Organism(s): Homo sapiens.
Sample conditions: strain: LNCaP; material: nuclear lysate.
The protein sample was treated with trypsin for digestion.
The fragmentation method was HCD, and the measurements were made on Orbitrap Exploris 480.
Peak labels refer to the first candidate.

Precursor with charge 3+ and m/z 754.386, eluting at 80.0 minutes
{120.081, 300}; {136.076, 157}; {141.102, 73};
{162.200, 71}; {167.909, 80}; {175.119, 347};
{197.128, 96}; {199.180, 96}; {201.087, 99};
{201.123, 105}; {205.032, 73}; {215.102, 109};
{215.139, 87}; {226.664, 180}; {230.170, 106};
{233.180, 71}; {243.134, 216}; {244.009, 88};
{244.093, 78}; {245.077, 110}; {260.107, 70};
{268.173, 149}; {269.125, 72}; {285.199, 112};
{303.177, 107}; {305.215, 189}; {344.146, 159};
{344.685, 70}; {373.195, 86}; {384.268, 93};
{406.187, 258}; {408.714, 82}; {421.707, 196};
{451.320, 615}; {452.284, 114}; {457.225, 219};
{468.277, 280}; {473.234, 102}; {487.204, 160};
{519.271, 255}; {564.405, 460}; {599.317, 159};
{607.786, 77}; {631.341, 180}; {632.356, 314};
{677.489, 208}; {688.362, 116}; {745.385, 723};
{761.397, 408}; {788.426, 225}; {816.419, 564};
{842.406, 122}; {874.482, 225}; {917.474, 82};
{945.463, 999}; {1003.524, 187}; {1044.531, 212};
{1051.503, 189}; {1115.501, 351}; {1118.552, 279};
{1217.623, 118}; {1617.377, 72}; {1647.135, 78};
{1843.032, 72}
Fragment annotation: 175.119: y1+, 303.177: y2+, 406.187: y3+, 519.271: y4+, 632.356: y5+, 761.397: y6+, 874.482: y7+, 1003.524: y8+, 1118.552: y9+, 1217.623: y10+, 468.277: b1+, 631.341: b2+, 688.362: b3+, 745.385: b4+, 816.419: b5+, 945.463: b6+, 1044.531: b7+, 788.426: a5+, 917.474: a6+, 201.087: int(AE), 215.102: int(VD), 215.139: int(EI-CO), 243.134: int(EI), 245.077: int(DE), 344.146: int(VDE), 487.204: int(DEIE), 136.076: immonium Y, 305.215: intact tag
Putative IDs: {"[TMTpro]-YYGGAEVVDEIELLCQR": "almost certain, 99%"}
Mods: a TMTpro tag on the N-terminus | Chemical formula: C94[13C]7H158N22[15N]2O32S | Calculated mass: 2260.1370 Da | Explained intensity: 58% | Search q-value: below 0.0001 | Source protein: Serine hydroxymethyltransferase, mitochondrial (SHMT2, P34897) | Protein's organism: Homo sapiens | Measured neutral mass: 2260.136 Da | Residues whose order the peaks leave open: none